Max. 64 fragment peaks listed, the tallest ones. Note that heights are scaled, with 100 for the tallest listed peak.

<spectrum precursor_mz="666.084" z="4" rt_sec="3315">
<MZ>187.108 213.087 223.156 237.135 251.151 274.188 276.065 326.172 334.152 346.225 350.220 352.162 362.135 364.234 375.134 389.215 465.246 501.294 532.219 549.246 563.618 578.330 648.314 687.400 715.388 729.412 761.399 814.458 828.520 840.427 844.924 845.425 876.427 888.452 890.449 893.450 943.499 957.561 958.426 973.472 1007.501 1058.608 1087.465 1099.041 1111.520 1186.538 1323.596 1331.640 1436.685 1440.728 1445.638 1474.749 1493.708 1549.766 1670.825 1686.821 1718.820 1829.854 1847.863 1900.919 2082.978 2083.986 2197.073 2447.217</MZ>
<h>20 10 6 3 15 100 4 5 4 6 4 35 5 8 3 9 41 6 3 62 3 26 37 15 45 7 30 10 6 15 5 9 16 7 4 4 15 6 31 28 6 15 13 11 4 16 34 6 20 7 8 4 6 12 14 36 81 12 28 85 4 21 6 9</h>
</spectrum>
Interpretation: DVHLIHVEPERDFTPDLVC[Carbamidomethyl]DVR
Confidence in the match: very high
Mods: carbamidomethylation on C19
Matched intensity: 75%
Bonds covered: 15 of 21
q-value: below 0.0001
Measured neutral mass: 2660.307 Da
Residues whose order the peaks leave open: D1-V2, P9-D12, F13-T14, V21-R22
Interpreted peaks:
274.19	y2
389.22	y3
549.25	y4
648.31	y5
761.40	y6
876.43	y7
973.47	y8
1718.82	y14
1847.86	y15
2083.99	y17
2197.07	y18
1099.04	y18 2+
2447.22	y20
352.16	b3
465.25	b4
578.33	b5
715.39	b6
814.46	b7
943.50	b8
1440.73	b12
844.92	b14 2+
563.62	b14 3+
893.45	b15 2+
1900.92	b16
1007.50	b17 2+
532.22	y4-NH3
1829.85	y15-H2O
334.15	b3-H2O
1670.83	b14-H2O
187.11	a2
213.09	PD internal
223.16	HL-CO internal
237.14	VH internal
251.15	HL internal
276.07	C[Carbamidomethyl]D internal
326.17	VEP internal
350.22	VHL internal
364.23	HLI internal
375.13	VC[Carbamidomethyl]D internal
501.29	HLIH internal
845.43	b14 2+ isotope

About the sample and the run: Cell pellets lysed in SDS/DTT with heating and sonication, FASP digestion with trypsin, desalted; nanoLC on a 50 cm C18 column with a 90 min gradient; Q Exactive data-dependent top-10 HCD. Sample conditions: organism: Treponema phagedenis; material: cell pellet. The peptides result from digestion with trypsin. Recorded on Q Exactive.